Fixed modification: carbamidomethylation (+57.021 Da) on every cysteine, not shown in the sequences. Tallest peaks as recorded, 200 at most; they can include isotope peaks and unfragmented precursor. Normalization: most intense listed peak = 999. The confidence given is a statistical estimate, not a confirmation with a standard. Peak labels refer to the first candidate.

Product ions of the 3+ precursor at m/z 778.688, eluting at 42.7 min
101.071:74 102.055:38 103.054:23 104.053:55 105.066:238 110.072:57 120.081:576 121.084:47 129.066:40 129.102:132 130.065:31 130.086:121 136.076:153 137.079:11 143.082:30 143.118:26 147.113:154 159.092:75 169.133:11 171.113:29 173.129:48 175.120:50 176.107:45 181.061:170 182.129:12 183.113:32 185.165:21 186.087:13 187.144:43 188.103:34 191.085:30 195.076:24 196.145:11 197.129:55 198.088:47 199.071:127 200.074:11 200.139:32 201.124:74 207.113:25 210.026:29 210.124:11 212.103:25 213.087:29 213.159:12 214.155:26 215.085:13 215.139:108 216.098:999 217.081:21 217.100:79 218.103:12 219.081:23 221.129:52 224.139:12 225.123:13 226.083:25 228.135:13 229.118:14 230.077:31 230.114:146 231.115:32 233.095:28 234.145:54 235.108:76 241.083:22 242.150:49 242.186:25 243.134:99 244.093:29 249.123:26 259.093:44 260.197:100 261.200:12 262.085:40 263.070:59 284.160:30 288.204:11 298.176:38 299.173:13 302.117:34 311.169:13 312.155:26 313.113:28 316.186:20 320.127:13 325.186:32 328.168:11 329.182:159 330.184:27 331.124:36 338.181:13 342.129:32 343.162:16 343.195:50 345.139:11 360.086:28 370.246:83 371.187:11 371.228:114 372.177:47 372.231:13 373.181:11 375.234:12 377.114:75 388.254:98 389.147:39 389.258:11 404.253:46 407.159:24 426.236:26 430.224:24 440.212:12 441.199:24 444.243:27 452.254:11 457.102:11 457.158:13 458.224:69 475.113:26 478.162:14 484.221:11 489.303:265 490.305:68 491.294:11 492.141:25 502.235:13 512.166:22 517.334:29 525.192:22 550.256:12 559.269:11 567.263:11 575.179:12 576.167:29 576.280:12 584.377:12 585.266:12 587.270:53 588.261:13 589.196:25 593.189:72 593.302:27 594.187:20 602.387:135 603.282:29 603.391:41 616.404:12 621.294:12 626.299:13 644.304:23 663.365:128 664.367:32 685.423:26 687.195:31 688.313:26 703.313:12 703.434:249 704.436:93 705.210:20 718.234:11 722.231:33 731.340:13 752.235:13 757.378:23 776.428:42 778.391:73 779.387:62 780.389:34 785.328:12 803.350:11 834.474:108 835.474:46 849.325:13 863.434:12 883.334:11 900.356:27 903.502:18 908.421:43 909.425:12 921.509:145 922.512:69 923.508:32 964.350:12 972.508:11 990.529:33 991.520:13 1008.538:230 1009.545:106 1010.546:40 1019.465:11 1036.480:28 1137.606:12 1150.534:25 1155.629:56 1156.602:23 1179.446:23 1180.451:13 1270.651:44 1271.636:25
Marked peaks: 147.113: y1 +K, 260.197: y2 +I, 388.254: y3 +Q, 489.303: y4 +T, 602.387: y5 +L, 703.434: y6 +T, 834.474: y7 +M, 921.509: y8 +S, 1008.538: y9 +S, 216.098: b2 +SQ, 329.182: b3 +I, 458.224: b4 +E, 587.270: b5 +E, 688.313: b6 +T, 1179.446: b10, 129.102: y1-H2O, 130.086: y1-NH3, 242.186: y2-H2O, 370.246: y3-H2O, 371.228: y3-NH3, 584.377: y5-H2O, 685.423: y6-H2O, 903.502: y8-H2O, 452.254: y8-H2O++, 990.529: y9-H2O, 991.520: y9-NH3, 1137.606: y10-H2O, 198.088: b2-H2O, 199.071: b2-NH3, 311.169: b3-H2O, 312.155: b3-NH3, 440.212: b4-H2O, 441.199: b4-NH3, 785.328: b7-H2O, 900.356: b8-NH3, 188.103: a2, 559.269: a5, 187.144: internal TL-CO, 191.085: internal SM-CO, 197.129: internal TL-H2O, 207.113: internal FS-CO, 212.103: internal TQ-H2O, 214.155: internal QI-CO, 215.085: internal MT-H2O, 215.139: internal TL, 217.081: internal TD, 219.081: internal SM, 225.123: internal IE-H2O, 230.077: internal DN, 230.114: internal TQ, 233.095: internal MT, 235.108: internal FS, 241.083: internal EE-H2O, 242.150: internal QI, 243.134: internal IE, 259.093: internal EE, 262.085: internal NM[Oxidation], 263.070: internal M[Oxidation]D, 298.176: internal TLT-H2O, 302.117: internal SMT-H2O, 313.113: internal TDN-H2O, 316.186: internal TLT, 320.127: internal SMT, 325.186: internal LTQ-H2O, 331.124: internal TDN, 343.195: internal LTQ, 372.177: internal IEE, 377.114: internal DNM[Oxidation], 407.159: internal SSMT, 444.243: internal TLTQ, 478.162: internal TDNM[Oxidation], 492.141: internal DNM[Oxidation]D, 101.071: imm. Q, 102.055: imm. E, 104.053: imm. M, 120.081: imm. F, 121.084: imm. F 13C, 200.074: b2-NH3 13C, 217.100: b2 13C, 218.103: b2 13C2, 231.115: internal TQ 13C, 261.200: y2 13C, 330.184: b3 13C, 372.231: y3-NH3 13C, 373.181: internal IEE 13C, 389.258: y3 13C, 490.305: y4 13C, 603.391: y5 13C, 704.436: y6 13C, 835.474: y7 13C, 922.512: y8 13C, 923.508: y8 13C2, 1009.545: y9 13C, 1010.546: y9 13C2, 1180.451: b10 13C
Peptide call: SQIEETDNM[Oxidation]DFSSMTLTQIK
ID confidence: 99%
Molecular formula: C96H156N24O39S2; Theoretical neutral mass: 2333.0403 Da; Intensity explained: 67%

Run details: Biological source: Homo sapiens. Proteolysis: trypsin. How were the ions fragmented? By HCD.